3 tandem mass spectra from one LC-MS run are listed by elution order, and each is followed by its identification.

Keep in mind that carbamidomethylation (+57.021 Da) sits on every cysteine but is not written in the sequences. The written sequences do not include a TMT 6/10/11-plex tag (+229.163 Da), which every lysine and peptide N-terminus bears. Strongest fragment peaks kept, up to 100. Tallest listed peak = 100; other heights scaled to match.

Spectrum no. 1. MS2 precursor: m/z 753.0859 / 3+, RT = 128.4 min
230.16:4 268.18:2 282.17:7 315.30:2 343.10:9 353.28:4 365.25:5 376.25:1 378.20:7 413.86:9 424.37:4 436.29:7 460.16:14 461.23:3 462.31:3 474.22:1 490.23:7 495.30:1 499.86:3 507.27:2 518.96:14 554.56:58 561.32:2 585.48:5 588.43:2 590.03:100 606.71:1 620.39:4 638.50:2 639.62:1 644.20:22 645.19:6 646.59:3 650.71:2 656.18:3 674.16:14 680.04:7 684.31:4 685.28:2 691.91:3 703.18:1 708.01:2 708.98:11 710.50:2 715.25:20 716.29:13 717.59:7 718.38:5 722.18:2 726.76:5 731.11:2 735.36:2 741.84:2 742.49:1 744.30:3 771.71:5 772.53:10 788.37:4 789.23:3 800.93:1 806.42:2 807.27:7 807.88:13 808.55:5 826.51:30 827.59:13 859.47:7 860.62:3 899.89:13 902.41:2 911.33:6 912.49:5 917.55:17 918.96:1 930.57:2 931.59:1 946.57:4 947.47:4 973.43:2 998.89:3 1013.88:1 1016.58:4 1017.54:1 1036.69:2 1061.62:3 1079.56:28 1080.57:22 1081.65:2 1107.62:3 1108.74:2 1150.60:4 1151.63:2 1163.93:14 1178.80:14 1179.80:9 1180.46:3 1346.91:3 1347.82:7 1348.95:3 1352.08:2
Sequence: AAAAAVAAPIAAPAPVAPSPAASD
Posterior probability: 90%
Protein: Acetyltransferase (PAPYR_2713, A0ABQ8URC8)
Ions assigned:
413.86 → b8²⁺
460.16 → y5
461.23 → y5 M+1
518.96 → b10²⁺
554.56 → b11²⁺
585.48 → b5
590.03 → b12²⁺
638.50 → b13²⁺
644.20 → y7
645.19 → y7 M+1
674.16 → b14²⁺
715.25 → y8
807.88 → b17²⁺
808.55 → b8-H2O
826.51 → b8
827.59 → b8 M+1
899.89 → b19²⁺
1036.69 → b10
1079.56 → y12
1080.57 → y12 M+1
1107.62 → b11
1150.60 → y13
1151.63 → y13 M+1
1178.80 → b12
1179.80 → b12 M+1
1346.91 → b14

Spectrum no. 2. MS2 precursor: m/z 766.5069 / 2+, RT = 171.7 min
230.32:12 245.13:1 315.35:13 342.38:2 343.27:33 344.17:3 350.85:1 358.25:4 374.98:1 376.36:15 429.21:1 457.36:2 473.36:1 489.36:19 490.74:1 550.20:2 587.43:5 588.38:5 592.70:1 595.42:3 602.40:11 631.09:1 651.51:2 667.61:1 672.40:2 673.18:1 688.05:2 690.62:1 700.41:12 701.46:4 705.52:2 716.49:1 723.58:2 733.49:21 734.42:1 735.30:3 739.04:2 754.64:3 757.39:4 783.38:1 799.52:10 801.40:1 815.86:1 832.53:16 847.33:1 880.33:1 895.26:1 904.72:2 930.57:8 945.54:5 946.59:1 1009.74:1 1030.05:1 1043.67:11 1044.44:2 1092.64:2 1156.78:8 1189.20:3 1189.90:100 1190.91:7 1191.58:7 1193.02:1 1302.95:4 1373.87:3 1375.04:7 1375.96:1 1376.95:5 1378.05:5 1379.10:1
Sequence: LPFLVMIIK
Posterior probability: 99%
Protein: Cilia- and flagella-associated protein 20 (PAPYR_8917, A0ABQ8U9N9)
Ions assigned:
315.35 → a1
343.27 → b1
358.25 → y1-H2O
376.36 → y1
489.36 → y2
587.43 → b3
595.42 → y8²⁺
602.40 → y3
700.41 → b4
701.46 → b4 M+1
733.49 → y4
734.42 → y4 M+1
799.52 → b5
832.53 → y5
930.57 → b6
945.54 → y6
946.59 → y6 M+1
1043.67 → b7
1092.64 → y7
1156.78 → b8
1189.90 → y8
1190.91 → y8 M+1

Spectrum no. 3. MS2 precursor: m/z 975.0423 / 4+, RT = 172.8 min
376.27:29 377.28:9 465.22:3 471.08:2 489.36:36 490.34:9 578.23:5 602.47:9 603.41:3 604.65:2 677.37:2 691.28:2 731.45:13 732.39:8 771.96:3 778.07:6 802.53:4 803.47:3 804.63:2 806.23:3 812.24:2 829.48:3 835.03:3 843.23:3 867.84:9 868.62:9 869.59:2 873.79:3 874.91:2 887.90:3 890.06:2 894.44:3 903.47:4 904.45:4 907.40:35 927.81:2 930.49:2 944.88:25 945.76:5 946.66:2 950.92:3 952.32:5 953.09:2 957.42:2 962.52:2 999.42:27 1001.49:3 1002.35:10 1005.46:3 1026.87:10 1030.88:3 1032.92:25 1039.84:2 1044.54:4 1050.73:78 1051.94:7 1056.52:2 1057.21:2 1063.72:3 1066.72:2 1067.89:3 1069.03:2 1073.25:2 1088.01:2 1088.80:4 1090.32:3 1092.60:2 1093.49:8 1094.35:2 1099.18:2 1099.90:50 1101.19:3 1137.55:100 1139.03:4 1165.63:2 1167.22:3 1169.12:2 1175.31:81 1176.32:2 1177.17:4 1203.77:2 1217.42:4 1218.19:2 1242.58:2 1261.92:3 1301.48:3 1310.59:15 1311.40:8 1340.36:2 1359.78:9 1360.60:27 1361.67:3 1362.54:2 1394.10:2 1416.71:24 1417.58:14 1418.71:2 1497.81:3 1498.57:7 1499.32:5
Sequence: VLCELSELQDKEVGDGTTSVVIYTAELLK
Posterior probability: 98%
Protein: T-complex protein 1 subunit alpha (PAPYR_5916, A0ABQ8UGI0)
Ions assigned:
376.27 → y1
377.28 → y1 M+1
489.36 → y2
490.34 → y2 M+1
602.47 → y3
603.41 → y3 M+1
731.45 → y4
732.39 → y4 M+1
802.53 → y5
1310.59 → b20²⁺
1359.78 → b21²⁺ or y10-H2O
1416.71 → b10
1417.58 → b10 M+1
1497.81 → b23²⁺

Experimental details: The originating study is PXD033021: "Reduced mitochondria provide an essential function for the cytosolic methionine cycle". Taxonomy: Paratrimastix pyriformis. The protein sample was treated with trypsin for digestion. Fragment spectra were generated by CID and measured on Orbitrap Fusion. Fragment tolerance: 0.5 m/z.